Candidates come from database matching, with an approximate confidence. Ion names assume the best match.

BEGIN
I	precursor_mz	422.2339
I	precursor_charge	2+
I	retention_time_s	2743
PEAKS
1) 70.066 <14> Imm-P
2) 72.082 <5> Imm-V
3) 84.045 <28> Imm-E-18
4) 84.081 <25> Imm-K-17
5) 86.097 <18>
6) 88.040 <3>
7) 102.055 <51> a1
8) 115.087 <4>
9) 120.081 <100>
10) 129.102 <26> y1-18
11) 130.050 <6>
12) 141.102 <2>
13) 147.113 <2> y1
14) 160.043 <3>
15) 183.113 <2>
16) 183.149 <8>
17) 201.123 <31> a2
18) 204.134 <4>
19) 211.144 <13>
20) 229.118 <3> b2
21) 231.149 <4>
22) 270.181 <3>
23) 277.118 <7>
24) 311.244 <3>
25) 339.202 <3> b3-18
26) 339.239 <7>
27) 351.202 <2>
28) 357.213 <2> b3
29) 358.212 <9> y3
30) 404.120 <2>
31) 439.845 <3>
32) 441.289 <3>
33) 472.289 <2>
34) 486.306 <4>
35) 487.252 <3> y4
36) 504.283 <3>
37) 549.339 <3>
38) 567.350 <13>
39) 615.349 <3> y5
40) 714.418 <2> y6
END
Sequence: EVKENPK
Chance of being right: 99%
PTMs: none | Calculated monoisotopic mass: 842.4498 Da | Precursor mass error: +4.1 ppm | Matched intensity: 48% | Bonds covered: 5 of 6 | Source protein: Protocadherin beta-4 (PCDHB4, Q9Y5E5) | Protein's organism: Homo sapiens | Neutral mass: 842.453 Da

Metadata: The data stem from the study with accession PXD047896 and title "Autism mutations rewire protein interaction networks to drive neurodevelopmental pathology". This one is from Homo sapiens. Strep-tag affinity purification on MagStrep beads (KingFisher), on-bead reduction, alkylation and trypsin digestion, C18 desalting; NPC lysates processed by SP3 with Lys-C/trypsin; label-free LC-MS/MS on Orbitrap Fusion Lumos. Digestion enzyme: trypsin. Fragmented by HCD.